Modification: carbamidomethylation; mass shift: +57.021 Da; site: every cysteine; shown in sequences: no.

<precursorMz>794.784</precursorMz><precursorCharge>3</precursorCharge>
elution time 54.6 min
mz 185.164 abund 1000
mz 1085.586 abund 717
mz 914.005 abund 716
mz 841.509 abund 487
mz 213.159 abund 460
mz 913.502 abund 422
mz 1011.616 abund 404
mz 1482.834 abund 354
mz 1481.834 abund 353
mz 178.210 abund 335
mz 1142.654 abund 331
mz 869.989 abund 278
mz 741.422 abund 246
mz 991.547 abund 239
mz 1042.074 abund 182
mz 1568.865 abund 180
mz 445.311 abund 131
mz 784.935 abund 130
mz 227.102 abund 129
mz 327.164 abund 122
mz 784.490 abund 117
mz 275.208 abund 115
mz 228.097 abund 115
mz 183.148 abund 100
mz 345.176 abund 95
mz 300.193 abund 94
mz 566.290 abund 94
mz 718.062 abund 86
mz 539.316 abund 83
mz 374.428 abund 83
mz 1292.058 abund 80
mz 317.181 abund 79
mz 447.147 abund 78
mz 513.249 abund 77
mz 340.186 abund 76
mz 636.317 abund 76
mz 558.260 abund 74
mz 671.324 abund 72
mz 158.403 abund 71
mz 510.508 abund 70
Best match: IVSTGVSGLSPEIMGLGPIEAVKK, 0.99
Molecular formula: C106H184N26O33S
Theoretical neutral mass: 2381.3240 Da
Bonds covered: 13 of 23
Neutral mass: 2381.330 Da
Order not fixed by the main ion series: I1-V2, G5-V6, G8-L9, P11-I13, G15-L16, P18-E20, A21-V22
Peak assignments: 275.208 y2 | 445.311 y4 | 784.490 y7 | 841.509 y8 | 1011.616 y10 | 1142.654 y11 | 1481.834 y14 | 741.422 y14^2 | 1568.865 y15 | 784.935 y15^2 | 869.989 y17^2 | 913.502 y18^2 | 991.547 y20^2 | 1042.074 y21^2 | 1085.586 y22^2 | 213.159 b2 | 300.193 b3 | 539.316 b6-H2O | 185.164 a2 | 227.102 PE internal | 340.186 PEI internal | 345.176 VSTG internal | 914.005 y18^2 M+1 | 1482.834 y14 M+1

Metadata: Organism: Mycolicibacterium smegmatis. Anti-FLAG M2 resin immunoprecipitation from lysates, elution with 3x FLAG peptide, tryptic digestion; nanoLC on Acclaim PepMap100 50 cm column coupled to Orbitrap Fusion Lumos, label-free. Recorded for this sample: material: cells; genotype: wild type (untagged); time: stationary phase (24 h); medium: Middlebrook 7H9 with 0.2% glycerol and 0.05% Tween 80; extract: anti-FLAG immunoprecipitation eluate. The proteins had been digested by trypsin. Spectra were acquired by HCD fragmentation; the instrument was Orbitrap Fusion Lumos.